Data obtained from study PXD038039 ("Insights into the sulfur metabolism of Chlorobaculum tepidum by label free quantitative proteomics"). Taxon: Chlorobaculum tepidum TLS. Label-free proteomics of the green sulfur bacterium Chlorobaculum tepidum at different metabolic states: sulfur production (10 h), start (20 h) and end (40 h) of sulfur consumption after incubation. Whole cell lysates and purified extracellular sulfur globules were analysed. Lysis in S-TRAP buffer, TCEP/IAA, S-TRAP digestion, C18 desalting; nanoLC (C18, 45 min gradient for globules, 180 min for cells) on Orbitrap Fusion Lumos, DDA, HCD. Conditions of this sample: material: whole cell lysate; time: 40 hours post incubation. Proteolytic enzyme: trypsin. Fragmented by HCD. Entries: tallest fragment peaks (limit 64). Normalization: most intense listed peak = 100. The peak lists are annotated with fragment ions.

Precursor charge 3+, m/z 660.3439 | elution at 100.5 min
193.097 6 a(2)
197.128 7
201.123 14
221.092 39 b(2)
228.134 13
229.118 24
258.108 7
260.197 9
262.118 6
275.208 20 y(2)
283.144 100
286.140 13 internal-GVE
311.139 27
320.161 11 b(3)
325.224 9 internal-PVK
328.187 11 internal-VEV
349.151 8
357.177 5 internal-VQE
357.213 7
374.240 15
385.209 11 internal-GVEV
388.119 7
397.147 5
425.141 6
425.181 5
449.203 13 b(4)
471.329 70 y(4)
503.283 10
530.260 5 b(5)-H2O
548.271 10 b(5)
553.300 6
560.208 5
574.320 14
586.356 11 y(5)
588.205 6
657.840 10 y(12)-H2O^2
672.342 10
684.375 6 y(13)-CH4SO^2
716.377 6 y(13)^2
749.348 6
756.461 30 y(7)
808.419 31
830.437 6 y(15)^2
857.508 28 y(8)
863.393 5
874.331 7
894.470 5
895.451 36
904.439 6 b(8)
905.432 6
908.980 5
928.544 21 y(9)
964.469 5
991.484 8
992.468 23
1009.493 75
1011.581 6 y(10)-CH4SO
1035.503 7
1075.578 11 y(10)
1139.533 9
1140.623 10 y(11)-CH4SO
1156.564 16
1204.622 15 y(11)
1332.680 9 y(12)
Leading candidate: YGVEVVQEM(ox)ATGIDPVKK 0.99
Modifications: oxidation on M9 | Calculated mass: 1978.0081 Da | Bond coverage: 13 of 17 | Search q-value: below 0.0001 | Protein match: Sulfide dehydrogenase, flavoprotein subunit (fccB-1, Q8KDN1) | Organism: Chlorobaculum tepidum | Precursor neutral mass: 1978.010 Da
Further peaks fit a co-eluting peptide: YFNSFSAENLK (2+), giving 260.197 is y(2); 311.139 is b(2); 374.240 is y(3); 425.181 is b(3); 503.283 is y(4); 574.320 is y(5); 808.419 is y(7); 895.451 is y(8); 1009.493 is y(9); 1156.564 is y(10)